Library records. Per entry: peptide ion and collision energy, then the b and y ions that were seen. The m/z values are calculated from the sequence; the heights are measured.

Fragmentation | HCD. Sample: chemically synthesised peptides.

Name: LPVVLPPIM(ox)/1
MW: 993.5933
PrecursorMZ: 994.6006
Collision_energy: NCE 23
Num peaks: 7
409.281 4 b4
473.243 100 y4
522.365 13 b5
586.327 11 y5
619.418 4 b6
685.395 2 y6
829.555 6 b8

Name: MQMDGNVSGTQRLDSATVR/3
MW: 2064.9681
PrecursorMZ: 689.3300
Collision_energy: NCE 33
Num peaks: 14
175.119 13 y1
260.106 33 b2
391.147 2 b3
533.304 18 y5
602.326 11 y11++
645.842 29 y12++
648.331 1 y6
695.376 12 y13++
709.829 6 b13++
752.397 7 y14++
780.908 50 y15++
838.422 44 y16++
903.942 100 y17++
967.971 10 y18++

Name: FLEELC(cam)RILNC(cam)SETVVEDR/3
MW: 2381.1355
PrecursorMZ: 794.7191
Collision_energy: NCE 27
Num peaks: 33
175.119 8 y1
261.160 28 b2
290.146 6 y2
390.202 8 b3
419.188 7 y3
474.734 8 b7++
518.257 18 y4
519.245 9 b4
531.276 5 b8++
547.743 2 y9++
587.818 1 b9++
604.764 2 y10++
617.325 10 y5
632.329 3 b5
644.840 3 b10++
718.373 25 y6
724.855 3 b11++
792.360 1 b6
795.899 8 y13++
847.416 13 y7
875.914 28 y14++
932.456 23 y15++
932.950 20 b15++
934.448 16 y8
948.461 6 b7
996.977 35 y16++
1061.499 100 y17++
1094.478 10 y9
1118.041 8 y18++
1174.629 10 b9
1208.521 15 y10
1288.672 5 b10
1321.605 4 y11

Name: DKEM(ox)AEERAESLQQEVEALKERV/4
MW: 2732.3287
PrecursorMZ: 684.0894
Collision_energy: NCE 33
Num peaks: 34
118.086 10 y1
244.129 22 b2
274.187 9 y2
322.708 6 y5++
358.227 13 y6++
373.172 13 b3
403.230 18 y3
422.748 21 y7++
472.282 25 y8++
510.283 6 y13+++
511.900 6 b13+++
531.325 49 y4
538.737 4 b9++
597.600 7 b15+++
600.833 7 y10++
603.259 12 b10++
629.009 6 y16+++
644.409 35 y5
646.775 35 b11++
672.024 16 y17+++
703.317 41 b12++
715.038 6 y18+++
715.446 59 y6
738.717 12 y19+++
767.346 68 b13++
787.729 10 y20+++
830.743 24 y21+++
831.375 41 b14++
844.489 100 y7
895.897 40 b15++
943.557 38 y8
1045.471 7 b18++
1072.600 15 y9
1200.658 9 y10

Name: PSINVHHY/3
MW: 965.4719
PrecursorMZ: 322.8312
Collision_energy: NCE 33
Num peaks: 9
182.081 30 y1
185.092 32 b2
298.176 8 b3
319.140 100 y2
412.219 15 b4
456.199 27 y3
511.287 4 b5
555.267 5 y4
669.310 19 y5

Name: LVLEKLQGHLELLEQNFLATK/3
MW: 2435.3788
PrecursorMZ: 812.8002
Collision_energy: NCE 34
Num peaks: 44
147.113 19 y1
213.160 100 b2
248.160 39 y2
319.198 41 y3
326.244 16 b3
432.282 24 y4
455.286 6 b4
509.806 18 b9++
566.348 7 b10++
579.350 12 y5
583.381 4 b5
630.869 24 b11++
687.411 12 b12++
693.393 22 y6
696.465 8 b6
743.953 6 b13++
806.938 2 y14++
808.475 9 b14++
821.452 17 y7
824.524 4 b7
870.968 2 y15++
872.504 5 b15++
881.545 5 b8
927.510 7 y16++
929.525 7 b16++
950.494 29 y8
991.557 10 y17++
1003.060 3 b17++
1018.604 9 b9
1056.078 7 y18++
1063.578 24 y9
1095.120 2 b19++
1112.620 12 y19++
1131.688 2 b10
1176.662 17 y10
1260.731 4 b11
1305.705 16 y11
1373.815 3 b12
1418.789 9 y12
1486.899 2 b13
1555.848 2 y13
1612.869 3 y14
1615.942 1 b14
1740.928 1 y15

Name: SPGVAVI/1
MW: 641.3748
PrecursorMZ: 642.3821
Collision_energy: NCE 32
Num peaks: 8
132.102 2 y1
185.092 19 b2
231.170 9 y2
242.114 100 b3
341.182 60 b4
412.219 100 b5
511.287 47 b6
555.350 6 y6

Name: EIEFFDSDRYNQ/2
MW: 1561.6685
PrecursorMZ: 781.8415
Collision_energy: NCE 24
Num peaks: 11
147.076 49 y1
243.134 55 b2
261.119 37 y2
372.177 100 b3
424.183 15 y3
519.245 23 b4
580.284 10 y4
695.311 22 y5
897.370 77 y7
1044.438 65 y8
1191.506 24 y9

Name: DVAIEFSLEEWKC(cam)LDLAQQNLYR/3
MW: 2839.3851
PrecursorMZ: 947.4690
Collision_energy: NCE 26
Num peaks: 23
175.119 20 y1
215.103 36 b2
286.140 68 b3
338.182 17 y2
399.224 21 b4
528.266 10 b5
565.309 8 y4
693.368 20 y5
821.426 35 y6
854.435 8 y13++
892.464 35 y7
918.957 8 y14++
983.478 18 y15++
1005.548 23 y8
1040.020 24 y16++
1083.536 46 y17++
1120.575 19 y9
1133.536 7 b10
1157.070 58 y18++
1221.592 100 y19++
1233.659 9 y10
1278.134 44 y20++
1313.652 52 y21++

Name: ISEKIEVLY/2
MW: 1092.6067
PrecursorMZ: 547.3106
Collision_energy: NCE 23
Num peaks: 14
182.081 100 y1
201.123 10 b2
295.165 35 y2
394.234 2 y3
400.232 13 b7++
456.774 18 b8++
458.261 2 b4
571.345 5 b5
700.388 11 b6
764.455 3 y6
799.456 91 b7
893.498 12 y7
912.540 80 b8
980.530 17 y8

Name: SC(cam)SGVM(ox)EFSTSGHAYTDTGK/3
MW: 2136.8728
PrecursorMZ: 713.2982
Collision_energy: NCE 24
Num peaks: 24
204.134 2 y2
248.070 35 b2
305.182 8 y3
335.102 6 b3
392.123 2 b4
420.209 1 y4
491.192 5 b5
521.257 2 y5
569.262 2 y11++
612.778 6 y12++
686.312 6 y13++
750.834 9 y14++
755.357 3 y7
824.351 31 y15++
873.886 6 y16++
902.396 34 y17++
917.356 2 b17++
945.912 100 y18++
949.437 2 y9
1036.469 2 y10
1137.517 1 y11
1224.549 3 y12
1371.618 2 y13
1500.660 1 y14